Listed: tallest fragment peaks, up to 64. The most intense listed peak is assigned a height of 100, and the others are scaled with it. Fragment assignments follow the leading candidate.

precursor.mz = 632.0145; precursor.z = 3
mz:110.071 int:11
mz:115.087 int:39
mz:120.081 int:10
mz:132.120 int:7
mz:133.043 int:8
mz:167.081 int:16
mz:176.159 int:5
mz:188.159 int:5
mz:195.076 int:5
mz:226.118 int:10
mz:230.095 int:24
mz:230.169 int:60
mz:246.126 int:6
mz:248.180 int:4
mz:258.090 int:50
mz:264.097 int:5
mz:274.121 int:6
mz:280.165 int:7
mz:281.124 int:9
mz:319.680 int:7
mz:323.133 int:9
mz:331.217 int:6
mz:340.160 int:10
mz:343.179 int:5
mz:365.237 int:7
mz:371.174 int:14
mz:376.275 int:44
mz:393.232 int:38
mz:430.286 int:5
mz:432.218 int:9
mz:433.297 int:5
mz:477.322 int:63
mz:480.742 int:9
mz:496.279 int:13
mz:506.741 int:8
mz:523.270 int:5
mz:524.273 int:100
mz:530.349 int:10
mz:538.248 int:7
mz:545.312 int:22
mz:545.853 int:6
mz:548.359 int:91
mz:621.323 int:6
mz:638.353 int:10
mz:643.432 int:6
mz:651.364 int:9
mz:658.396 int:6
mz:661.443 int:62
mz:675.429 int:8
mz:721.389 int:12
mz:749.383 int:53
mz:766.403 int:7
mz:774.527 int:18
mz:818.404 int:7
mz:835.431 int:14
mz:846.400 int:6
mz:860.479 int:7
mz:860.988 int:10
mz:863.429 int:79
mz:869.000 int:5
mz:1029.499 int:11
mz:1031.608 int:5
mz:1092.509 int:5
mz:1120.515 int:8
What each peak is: 376.275 = y1 +K[+229.1629]; 477.322 = y2 +T; 548.359 = y3 +A; 661.443 = y4 +I; 774.527 = y5 +I; 1031.608 = y7 +PC[+57.0215]; 393.232 = b1 +[+229.1629]-Y; 524.273 = b2 +M; 621.323 = b3 +P; 749.383 = b4 +Q; 863.429 = b5 +N; 1120.515 = b7 +PC[+57.0215]; 530.349 = y3-H2O; 643.432 = y4-H2O; 846.400 = b5-NH3; 365.237 = a1; 496.279 = a2; 721.389 = a4; 835.431 = a5; 1092.509 = a7; 226.118 = internal-PQ; 230.095 = internal-PC[+57.0215]-CO; 246.126 = internal-C[+57.0215]I-CO; 258.090 = internal-PC[+57.0215]; 274.121 = internal-C[+57.0215]I; 340.160 = internal-PQN; 371.174 = internal-PC[+57.0215]I; 133.043 = imm. C(cam); 230.169 = whole tag
Matches:
1) [+229.1629]-YMPQNPC[+57.0215]IIATK[+229.1629]	near certain
Modified residues: a TMT 6/10/11-plex tag on the N-terminus, carbamidomethylation on C7 and a TMT 6/10/11-plex tag on K12
Molecular formula: C79[13C]8H142N18[15N]2O22S2
Precursor error: -2.2 ppm
Explained intensity: 73%
Protein match: Histone-binding protein RBBP4 (RBBP4, Q09028)
Position in protein: 132-143
Protein's organism: Homo sapiens
Precursor neutral mass: 1893.022 Da
Residues the ladder does not order: P6-C7

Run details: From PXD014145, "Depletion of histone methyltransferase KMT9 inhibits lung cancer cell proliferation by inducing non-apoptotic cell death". The sample was taken from Homo sapiens. Experimental condition: strain: A549; material: cells; time: 3 days after transfection; medium: DMEM with 10% fetal calf serum; mixed conditions: siControl and siKMT9alpha knock-down, 4 replicates each. The proteins underwent trypsin digestion. MS instrument: Q Exactive | fragmentation: HCD.